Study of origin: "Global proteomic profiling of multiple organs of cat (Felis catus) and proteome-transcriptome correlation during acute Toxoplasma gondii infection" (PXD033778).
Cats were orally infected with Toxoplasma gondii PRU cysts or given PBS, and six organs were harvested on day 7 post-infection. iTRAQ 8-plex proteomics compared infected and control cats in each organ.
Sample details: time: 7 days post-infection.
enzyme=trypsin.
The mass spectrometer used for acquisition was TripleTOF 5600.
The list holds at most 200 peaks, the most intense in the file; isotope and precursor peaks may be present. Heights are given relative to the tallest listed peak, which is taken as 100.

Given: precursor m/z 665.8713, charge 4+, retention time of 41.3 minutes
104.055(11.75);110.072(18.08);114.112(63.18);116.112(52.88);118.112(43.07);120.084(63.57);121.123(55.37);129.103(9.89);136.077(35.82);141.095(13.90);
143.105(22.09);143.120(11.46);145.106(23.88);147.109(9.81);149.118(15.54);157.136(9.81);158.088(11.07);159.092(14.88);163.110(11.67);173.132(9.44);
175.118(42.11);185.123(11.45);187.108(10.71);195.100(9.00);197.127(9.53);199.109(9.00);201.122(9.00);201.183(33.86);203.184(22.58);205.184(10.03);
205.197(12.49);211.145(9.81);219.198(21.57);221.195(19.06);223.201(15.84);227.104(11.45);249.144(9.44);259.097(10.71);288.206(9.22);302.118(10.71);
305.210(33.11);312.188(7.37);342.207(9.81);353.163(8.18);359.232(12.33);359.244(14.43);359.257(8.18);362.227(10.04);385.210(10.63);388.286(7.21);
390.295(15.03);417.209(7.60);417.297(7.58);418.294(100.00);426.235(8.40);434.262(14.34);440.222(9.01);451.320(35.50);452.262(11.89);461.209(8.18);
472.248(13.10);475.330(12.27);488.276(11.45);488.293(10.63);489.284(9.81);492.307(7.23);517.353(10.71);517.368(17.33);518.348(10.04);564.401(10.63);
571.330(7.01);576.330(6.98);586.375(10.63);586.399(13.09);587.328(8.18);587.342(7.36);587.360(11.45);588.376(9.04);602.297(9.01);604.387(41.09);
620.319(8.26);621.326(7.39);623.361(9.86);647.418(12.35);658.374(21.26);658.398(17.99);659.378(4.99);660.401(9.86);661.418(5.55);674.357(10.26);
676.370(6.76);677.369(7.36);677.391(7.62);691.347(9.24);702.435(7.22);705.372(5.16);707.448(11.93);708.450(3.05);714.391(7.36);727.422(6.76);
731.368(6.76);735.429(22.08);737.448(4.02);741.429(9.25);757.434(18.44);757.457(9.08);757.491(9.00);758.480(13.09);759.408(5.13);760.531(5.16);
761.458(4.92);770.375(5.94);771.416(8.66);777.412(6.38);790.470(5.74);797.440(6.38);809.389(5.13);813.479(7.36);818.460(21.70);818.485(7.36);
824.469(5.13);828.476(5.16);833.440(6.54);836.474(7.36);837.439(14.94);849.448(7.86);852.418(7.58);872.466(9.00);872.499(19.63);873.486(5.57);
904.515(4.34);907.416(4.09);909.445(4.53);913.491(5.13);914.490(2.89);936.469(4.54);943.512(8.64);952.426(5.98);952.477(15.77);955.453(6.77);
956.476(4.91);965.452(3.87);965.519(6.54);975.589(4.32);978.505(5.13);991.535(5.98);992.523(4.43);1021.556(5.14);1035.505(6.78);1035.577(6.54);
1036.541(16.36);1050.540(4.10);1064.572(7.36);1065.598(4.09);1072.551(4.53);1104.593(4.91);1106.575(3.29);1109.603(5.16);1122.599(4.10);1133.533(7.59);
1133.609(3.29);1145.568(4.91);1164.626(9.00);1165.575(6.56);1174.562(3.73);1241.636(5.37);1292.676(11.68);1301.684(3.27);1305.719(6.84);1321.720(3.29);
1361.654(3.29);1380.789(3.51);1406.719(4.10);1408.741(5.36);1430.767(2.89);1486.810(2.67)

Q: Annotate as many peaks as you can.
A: y1 175.118; y2 288.206; y3 359.244; y4 488.276; y5 587.342; y6 658.398; y7 757.457; y8 872.499; y16^2+ 1072.551; b1 418.294; b2 517.368; b3 604.387; b4 735.429; b5 836.474; b9^2+ 813.479; y3-NH3 342.207; b3-H2O 586.375; b5-H2O 818.460; b11-H2O^2+ 943.512; a1 390.295; internal-DVAV 385.210; internal-MTLD 461.209; internal-LDK[+304.2054] 661.418; imm(M) 104.055; imm(Y) 136.077; tag ion 305.210; reporter ion 114.112; reporter ion 116.112; reporter ion 118.112; reporter ion 121.123

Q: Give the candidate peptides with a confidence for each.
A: [+304.2054]-IVSMTLDK[+304.2054]EYDVAVEAIR, 0.99

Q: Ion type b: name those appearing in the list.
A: b1, b2, b3, b4, b5 and b9.

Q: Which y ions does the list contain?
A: y1, y2, y3, y4, y5, y6, y7, y8 and y16.

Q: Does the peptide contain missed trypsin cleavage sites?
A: Yes: after K8 (1 in all).